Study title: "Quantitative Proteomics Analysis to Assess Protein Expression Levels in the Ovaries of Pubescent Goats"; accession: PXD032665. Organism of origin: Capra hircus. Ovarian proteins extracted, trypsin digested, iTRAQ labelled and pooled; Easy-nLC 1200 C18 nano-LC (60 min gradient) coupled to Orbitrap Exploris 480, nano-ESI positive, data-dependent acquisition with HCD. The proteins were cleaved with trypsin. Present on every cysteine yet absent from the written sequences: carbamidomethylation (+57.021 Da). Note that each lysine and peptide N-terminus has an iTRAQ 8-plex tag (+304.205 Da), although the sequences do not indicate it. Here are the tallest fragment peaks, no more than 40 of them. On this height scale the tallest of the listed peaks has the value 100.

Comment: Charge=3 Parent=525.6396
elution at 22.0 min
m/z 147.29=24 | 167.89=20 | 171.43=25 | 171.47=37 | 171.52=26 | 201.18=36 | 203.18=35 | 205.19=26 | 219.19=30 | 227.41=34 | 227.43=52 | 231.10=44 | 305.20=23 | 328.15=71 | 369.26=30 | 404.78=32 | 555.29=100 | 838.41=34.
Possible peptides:
1. KAPDARPPD | 0.99
Formula: C55[13C]14H115N19[15N]2O20
Calculated monoisotopic mass: 1573.9038 Da
Bond coverage: 5 of 8
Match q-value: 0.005
Species: Capra hircus
Neutral mass: 1573.897 Da
Residues whose order the peaks leave open: P3-D4, A5-R6, P8-D9
Interpreted peaks: 231.10 -> y(2), 328.15 -> y(3), 555.29 -> y(5), 838.41 -> y(8), 404.78 -> b(2)++